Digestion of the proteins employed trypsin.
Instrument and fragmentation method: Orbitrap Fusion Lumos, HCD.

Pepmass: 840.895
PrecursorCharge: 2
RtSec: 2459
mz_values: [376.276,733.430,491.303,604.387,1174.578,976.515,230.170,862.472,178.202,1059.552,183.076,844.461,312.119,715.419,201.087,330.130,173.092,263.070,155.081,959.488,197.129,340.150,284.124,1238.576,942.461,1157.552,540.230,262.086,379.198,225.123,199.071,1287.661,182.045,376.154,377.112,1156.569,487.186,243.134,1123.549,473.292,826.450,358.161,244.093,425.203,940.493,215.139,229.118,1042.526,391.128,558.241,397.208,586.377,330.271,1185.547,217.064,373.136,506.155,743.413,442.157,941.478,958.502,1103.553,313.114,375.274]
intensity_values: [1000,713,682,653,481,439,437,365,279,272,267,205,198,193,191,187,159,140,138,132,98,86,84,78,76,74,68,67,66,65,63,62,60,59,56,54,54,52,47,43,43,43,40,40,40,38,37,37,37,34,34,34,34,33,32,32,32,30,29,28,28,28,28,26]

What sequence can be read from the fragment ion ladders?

For precursor m/z 840.895 and charge 2+: neutral mass 1679.775 Da.

y ladder, read from the C-terminal end, beginning with water plus a proton (19.018):
y1 376.276: +357.258 = K(+229.16)
y2 491.303: +115.027 = D
y3 604.387: +113.084 = L/I
y4 733.430: +129.043 = E
y5 862.472: +129.042 = E
y6 976.515: +114.043 = N
y7 1123.549: +147.034 = M(+15.99)
y8 1238.576: +115.027 = D
Last y -> MH+ (whole peptide): 442.21 = a gap of unknown composition

b-ion series, N-terminus onward, starting at 1.007 (a proton):
b2 201.087: +200.080 = a gap consistent with A + E
b3 330.130: +129.043 = E
b5 558.241: +228.111 = a gap consistent with D + L/I, or E + V, or M + P

Across the two ladders, b 330.130 to the complement of y 1238.576: 113.08 = L/I

Reading, N- to C-terminus: [200.080 Da]ELDM[Oxidation]NEELDK[TMT6plex] (unresolved stretches are given as masses). Leu and Ile weigh the same, so both are written L.

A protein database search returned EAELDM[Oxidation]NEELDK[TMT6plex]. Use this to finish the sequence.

200.080 Da is EA, whose residues add up to 200.080.
The whole peptide comes to 1679.776 Da, against 1679.775 measured.

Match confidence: 99%
Peak labels: 173.092 a2; 183.076 b2-H2O; 201.087 b2; 215.139 internal EL-CO; 225.123 internal EL-H2O; 229.118 internal LD; 230.170 cleaved tag; 243.134 internal EL; 244.093 internal NE; 262.086 internal M[Oxidation]N; 263.070 internal DM[Oxidation]; 312.119 b3-H2O; 330.130 b3; 340.150 internal ELD-H2O; 358.161 internal ELD; 373.136 internal NEE; 376.154 internal LDM[Oxidation]; 376.276 y1; 377.112 internal DM[Oxidation]N; 391.128 internal M[Oxidation]NE; 425.203 b4-H2O; 473.292 y2-H2O; 491.303 y2; 506.155 internal DM[Oxidation]NE; 540.230 b5-H2O; 558.241 b5; 586.377 y3-H2O; 604.387 y3; 715.419 y4-H2O; 733.430 y4; 844.461 y5-H2O; 862.472 y5; 958.502 y6-H2O; 959.488 y6-NH3; 976.515 y6; 1059.552 y7-CH4SO; 1123.549 y7; 1174.578 y8-CH4SO; 1238.576 y8; 1287.661 y9-CH4SO